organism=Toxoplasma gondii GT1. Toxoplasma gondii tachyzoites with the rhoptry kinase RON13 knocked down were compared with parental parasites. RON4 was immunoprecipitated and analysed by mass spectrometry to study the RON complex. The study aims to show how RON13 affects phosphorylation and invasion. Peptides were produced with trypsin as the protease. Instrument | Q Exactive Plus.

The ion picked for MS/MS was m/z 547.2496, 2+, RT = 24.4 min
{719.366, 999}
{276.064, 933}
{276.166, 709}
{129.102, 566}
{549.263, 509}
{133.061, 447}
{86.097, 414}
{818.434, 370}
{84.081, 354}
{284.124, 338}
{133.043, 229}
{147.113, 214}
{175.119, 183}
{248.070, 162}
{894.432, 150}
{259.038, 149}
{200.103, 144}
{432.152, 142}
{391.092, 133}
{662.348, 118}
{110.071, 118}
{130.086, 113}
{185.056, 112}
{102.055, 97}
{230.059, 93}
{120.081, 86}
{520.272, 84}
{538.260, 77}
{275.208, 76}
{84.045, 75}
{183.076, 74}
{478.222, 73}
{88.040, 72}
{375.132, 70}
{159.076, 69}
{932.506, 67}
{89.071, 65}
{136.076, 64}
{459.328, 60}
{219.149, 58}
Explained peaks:
86.097 → imm(L/I)
88.040 → a1
133.043 → imm(C(cam))
159.076 → internal-AS
175.119 → y1
248.070 → a2
276.064 → b2
276.166 → y2
375.132 → b3
432.152 → b4
478.222 → y4
549.263 → y5
662.348 → y6
719.366 → y7
818.434 → y8
Best hit: DC[Carbamidomethyl]VGIASDTR
Assignment confidence: confident
Bond coverage: 7 of 9
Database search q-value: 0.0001
Protein: Proteasome beta subunit (TGGT1_314090, A0A125YJH3)
Location: 16-25
Measured neutral mass: 1092.485 Da
Order not fixed by the main ion series: D1-C2, S7-D8